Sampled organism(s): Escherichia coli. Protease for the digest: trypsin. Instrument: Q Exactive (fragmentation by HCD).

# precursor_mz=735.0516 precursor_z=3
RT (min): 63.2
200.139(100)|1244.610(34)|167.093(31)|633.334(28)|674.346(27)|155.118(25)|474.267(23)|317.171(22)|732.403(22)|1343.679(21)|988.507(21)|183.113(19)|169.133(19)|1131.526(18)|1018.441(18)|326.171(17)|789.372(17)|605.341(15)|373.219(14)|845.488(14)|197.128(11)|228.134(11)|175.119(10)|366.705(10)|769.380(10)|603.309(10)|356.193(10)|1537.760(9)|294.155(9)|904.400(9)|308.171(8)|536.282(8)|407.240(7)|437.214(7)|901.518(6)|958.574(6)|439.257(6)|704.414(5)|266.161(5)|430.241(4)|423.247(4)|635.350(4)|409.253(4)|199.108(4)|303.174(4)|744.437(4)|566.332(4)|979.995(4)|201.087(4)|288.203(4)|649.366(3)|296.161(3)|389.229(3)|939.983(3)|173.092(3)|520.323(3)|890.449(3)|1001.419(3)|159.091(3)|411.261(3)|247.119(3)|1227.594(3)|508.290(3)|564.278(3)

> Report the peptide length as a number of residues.
Number of residues: 19.

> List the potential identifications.
NIPVELH(+57.02)VLLNDDAETPTR (highly likely, 90%)

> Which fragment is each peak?
- 200.139: a(2)
- 1244.610: y(11)
- 633.334: internal PVELH(+57.02)
- 674.346: y(6)
- 474.267: y(4)
- 732.403: internal PVELH(+57.02)V
- 1343.679: y(12)
- 988.507: y(17)^2
- 169.133: internal PV-CO
- 1131.526: y(10)
- 1018.441: y(9)
- 326.171: internal PVE
- 789.372: y(7)
- 373.219: y(3)
- 197.128: internal PV
- 228.134: b(2)
- 175.119: y(1)
- 769.380: y(13)^2
- 603.309: y(5)
- 356.193: y(3)-NH3
- 1537.760: y(13)
- 294.155: internal H(+57.02)V
- 904.400: y(8)
- 308.171: internal LH(+57.02)
- 536.282: internal VELH(+57.02)
- 407.240: internal LH(+57.02)V
- 437.214: internal ELH(+57.02)
- 439.257: internal IPVE
- 266.161: internal H(+57.02)V-CO
- 199.108: internal TP
- 979.995: y(17)-NH3^2
- 201.087: internal AE
- 939.983: y(16)^2
- 173.092: internal AE-CO
- 520.323: internal LH(+57.02)VL
- 890.449: y(15)^2
- 1001.419: y(9)-NH3
- 1227.594: y(11)-NH3

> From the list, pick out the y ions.
y1, y3, y4, y5, y6, y7, y8, y9, y10, y11, y12, y13, y15, y16 and y17.

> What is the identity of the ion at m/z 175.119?
That's y(1) at m/z 175.119, in other words the last residue (R), charge 1+.

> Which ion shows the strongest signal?
Identity of m/z 200.139: a(2) - the first 2 residues (NI), charge 1+, minus CO.

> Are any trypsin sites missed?
No, none.